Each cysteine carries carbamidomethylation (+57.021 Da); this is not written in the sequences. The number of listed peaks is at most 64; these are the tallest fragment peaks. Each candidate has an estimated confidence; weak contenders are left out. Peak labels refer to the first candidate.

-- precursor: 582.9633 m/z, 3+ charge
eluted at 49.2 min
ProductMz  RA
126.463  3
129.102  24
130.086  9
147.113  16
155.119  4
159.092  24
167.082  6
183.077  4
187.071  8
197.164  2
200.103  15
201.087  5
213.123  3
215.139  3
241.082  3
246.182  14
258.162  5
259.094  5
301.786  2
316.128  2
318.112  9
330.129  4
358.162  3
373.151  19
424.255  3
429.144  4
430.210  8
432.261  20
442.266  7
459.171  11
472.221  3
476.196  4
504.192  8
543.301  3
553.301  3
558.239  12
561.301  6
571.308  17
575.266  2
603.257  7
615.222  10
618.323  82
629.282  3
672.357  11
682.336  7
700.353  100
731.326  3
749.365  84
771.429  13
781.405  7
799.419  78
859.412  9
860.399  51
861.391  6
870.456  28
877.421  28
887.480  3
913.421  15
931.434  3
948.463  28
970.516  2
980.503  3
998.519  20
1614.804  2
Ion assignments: y1 +K 147.113, y2 +V 246.182, y3 +W 432.261, y4 +E 561.301, y5 +G 618.323, y6 +M 749.365, y7 +Q 877.421, y8 +A 948.463, b4 442.266, b5 +E 571.308, b6 +E 700.353, b7 +V 799.419, b8 +A 870.456, b9 +Q 998.519, y1-18 129.102, y1-17 130.086, y7-18 859.412, y7-17 860.399, y7-18^2 430.210, y8-17 931.434, b4-18 424.255, b4-17^2 213.123, b5-18 553.301, b6-18 682.336, b7-18 781.405, b9-18 980.503, a6 672.357, a7 771.429, a9 970.516, internal AE-18 183.077, internal GE 187.071, internal AQ 200.103, internal AE 201.087, internal EE-18 241.082, internal EE 259.094, internal EW 316.128, internal MGE 318.112, internal AEE 330.129, internal EEV 358.162, internal GEW 373.151, internal AEEE 459.171, internal GEWV 472.221, internal MGEW 504.192, imm. W 159.092
Proposed peptide: KIAEEEVAQMGEWVK (confidence 99%)
Modifications: none
Formula: C77H123N19O25S
Matched intensity: 89%
Cleavages seen: 11 of 14
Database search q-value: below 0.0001
Protein match: Serine peptidase (SMACR_09286, A0A8S8ZHI9)
Residues: 521-535
Organism: Sordaria macrospora
Neutral mass: 1745.868 Da
Residues whose order the peaks leave open: K1-E4

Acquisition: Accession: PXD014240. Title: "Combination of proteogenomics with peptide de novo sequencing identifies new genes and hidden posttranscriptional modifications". The specimen is from Sordaria macrospora. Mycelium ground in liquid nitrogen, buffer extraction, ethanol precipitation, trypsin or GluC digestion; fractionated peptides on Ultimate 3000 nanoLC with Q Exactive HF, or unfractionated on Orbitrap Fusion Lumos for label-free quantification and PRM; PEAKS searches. Sample details: strain: R19027 (wild type); genotype: wild type; genome: PRJNA391581; material: mycelium; time: 7 days; medium: BMM liquid medium; method: trypsin digestion, pH 8. The proteins were cleaved with trypsin.